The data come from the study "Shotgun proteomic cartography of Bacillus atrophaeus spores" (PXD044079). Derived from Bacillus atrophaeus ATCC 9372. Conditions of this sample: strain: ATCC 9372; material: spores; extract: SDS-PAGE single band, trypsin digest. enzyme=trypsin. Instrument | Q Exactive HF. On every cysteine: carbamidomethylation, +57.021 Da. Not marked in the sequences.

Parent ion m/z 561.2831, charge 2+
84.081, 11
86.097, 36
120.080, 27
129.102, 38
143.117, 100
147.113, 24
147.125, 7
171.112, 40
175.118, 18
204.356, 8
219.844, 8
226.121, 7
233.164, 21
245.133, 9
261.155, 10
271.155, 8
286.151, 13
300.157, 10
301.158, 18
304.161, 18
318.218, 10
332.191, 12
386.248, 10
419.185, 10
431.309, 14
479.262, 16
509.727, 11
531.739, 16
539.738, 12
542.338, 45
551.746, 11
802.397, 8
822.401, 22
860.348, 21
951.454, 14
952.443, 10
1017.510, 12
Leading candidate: AVEGNTAFANK (confidence 0.99)
Mods: none | Formula: C48H76N14O17 | Precursor error: +0.3 ppm | Share of listed intensity explained: 47% | Bond coverage: 6 of 10 | From protein: Superoxide dismutase (BATR1942_10825, A0ABM5LYY9) | Location: 42-52 | Residues whose order the peaks leave open: A1-V2, G4-A7
Marked peaks:
147.113  y1
261.155  y2
332.191  y3
479.262  y4
822.401  y8
951.454  y9
171.112  b2
300.157  b3
129.102  y1-H2O
143.117  a2
84.081  imm K-NH3
120.080  imm F